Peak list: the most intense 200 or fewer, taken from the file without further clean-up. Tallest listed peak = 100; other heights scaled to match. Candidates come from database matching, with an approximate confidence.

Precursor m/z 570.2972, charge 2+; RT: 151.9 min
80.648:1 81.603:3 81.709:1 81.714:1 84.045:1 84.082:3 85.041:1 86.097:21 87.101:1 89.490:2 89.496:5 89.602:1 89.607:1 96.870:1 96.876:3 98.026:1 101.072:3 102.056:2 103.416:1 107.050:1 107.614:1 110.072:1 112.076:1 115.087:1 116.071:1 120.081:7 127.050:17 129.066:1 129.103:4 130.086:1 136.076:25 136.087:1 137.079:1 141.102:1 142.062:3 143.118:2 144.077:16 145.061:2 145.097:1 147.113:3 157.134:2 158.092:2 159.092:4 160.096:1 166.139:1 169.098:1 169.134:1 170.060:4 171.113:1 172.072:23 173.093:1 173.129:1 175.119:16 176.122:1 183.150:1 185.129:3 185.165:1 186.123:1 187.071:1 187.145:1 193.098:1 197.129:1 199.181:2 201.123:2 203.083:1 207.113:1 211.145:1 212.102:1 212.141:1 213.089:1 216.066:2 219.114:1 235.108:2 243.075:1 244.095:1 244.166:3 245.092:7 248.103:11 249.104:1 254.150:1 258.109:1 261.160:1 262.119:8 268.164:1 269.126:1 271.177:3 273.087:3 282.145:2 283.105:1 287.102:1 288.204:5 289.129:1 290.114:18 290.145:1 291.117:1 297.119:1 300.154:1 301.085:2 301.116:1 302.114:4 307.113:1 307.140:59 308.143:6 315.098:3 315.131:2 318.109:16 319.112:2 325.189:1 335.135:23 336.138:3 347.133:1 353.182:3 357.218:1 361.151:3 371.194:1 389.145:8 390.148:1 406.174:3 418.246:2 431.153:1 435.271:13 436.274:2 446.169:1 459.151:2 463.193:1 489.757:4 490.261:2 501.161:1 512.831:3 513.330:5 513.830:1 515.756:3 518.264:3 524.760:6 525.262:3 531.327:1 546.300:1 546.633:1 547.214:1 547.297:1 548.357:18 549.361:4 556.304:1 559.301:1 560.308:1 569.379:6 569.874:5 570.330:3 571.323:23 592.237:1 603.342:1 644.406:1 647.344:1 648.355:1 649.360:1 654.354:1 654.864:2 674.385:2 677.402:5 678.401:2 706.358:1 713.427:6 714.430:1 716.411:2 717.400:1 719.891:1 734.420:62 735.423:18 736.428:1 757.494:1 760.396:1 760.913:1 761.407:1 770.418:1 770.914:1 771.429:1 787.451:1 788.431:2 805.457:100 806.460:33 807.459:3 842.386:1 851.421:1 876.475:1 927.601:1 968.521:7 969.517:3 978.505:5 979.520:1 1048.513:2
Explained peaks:
84.05  Imm-E-H2O
86.10  Imm-L/I
87.10  Imm-L/I isotope
101.07  int AG-CO
102.06  Imm-E
120.08  Imm-F
129.07  int AG
136.08  Imm-Y
137.08  Imm-Y isotope
144.08  a(1)
158.09  y(1)-NH3
172.07  b(1)
175.12  y(1)
176.12  y(1) isotope
187.07  int GE
207.11  int YA-CO
235.11  int YA
258.11  int AGE
261.16  int IF
271.18  y(2)-NH3
282.15  int GEI-H2O
288.20  y(2)
300.15  int GEI
307.14  a(2)
308.14  a(2) isotope
318.11  b(2)-NH3
319.11  b(2)-NH3 isotope
335.14  b(2)
336.14  b(2) isotope
371.19  int AGEI
389.15  b(3)-NH3
390.15  b(3)-NH3 isotope
406.17  b(3)
418.25  y(3)-NH3
435.27  y(3)
436.27  y(3) isotope
446.17  b(4)-NH3
463.19  b(4)
531.33  y(4)-NH3
548.36  y(4)
549.36  y(4) isotope
592.24  b(5)
677.40  y(5)
678.40  y(5) isotope
716.41  y(6)-H2O
717.40  y(6)-NH3
734.42  y(6)
735.42  y(6) isotope
736.43  y(6) 2nd isotope
787.45  y(7)-H2O
788.43  y(7)-NH3
805.46  y(7)
806.46  y(7) isotope
807.46  y(7) 2nd isotope
968.52  y(8)
969.52  y(8) isotope
Assignment: [+57.0215]-NYAGEIFLR
Confidence: 80%
Close rivals: none close

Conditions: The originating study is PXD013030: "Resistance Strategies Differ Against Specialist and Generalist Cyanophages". Conditions of this sample: organism: Synechococcus; treatment: cyanophage infection. Proteins were cut into peptides with trypsin. MS2 spectra: HCD, acquired on Q Exactive.